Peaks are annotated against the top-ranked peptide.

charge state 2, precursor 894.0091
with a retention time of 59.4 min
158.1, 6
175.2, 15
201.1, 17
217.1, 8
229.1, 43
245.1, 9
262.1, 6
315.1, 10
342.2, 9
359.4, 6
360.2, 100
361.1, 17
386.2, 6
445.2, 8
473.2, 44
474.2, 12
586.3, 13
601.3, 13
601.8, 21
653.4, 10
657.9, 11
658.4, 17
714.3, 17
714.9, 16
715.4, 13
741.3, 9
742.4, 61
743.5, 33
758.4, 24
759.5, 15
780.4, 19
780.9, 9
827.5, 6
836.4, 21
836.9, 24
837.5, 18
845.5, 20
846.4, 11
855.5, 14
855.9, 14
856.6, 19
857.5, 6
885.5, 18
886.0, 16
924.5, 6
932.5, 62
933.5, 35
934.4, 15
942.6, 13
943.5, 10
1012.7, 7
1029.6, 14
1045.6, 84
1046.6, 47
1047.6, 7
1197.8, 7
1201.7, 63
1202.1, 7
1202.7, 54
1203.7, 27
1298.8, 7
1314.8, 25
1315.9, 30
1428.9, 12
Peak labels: y(1) +R at 175.2; y(11) at 1201.7; y(11)^2 at 601.8; y(12) +I at 1314.8; y(15)^2 +IML at 836.4; b(2) +DI at 229.1; b(5) +MLI at 586.3; b(7) +KL at 827.5; y(1)-NH3 at 158.1; y(8)-H2O at 855.5; y(9)-H2O at 942.6; a(2) at 201.1; a(4) at 445.2; b(3)-H2O or y(3)-H2O at 342.2; y(3) or b(3) at 360.2; b(4) or y(4) at 473.2; y(12)^2 or b(12)^2 at 657.9
Assignment: DIMLIKLSSP(ox)VTLNAR
Confidence: less likely, 25%

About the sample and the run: The sample was obtained from Mus musculus. Sample conditions: strain: JM8 embryonic stem cells; material: nuclear extract; treatment: anti-FLAG immunoprecipitation; extract: anti-FLAG pull-down, on-bead tryptic digest. Digestion enzyme: trypsin. Peptides were fragmented with HCD and the spectra were recorded on LTQ Orbitrap. Fragment masses are of low resolution, good to about 0.5 m/z.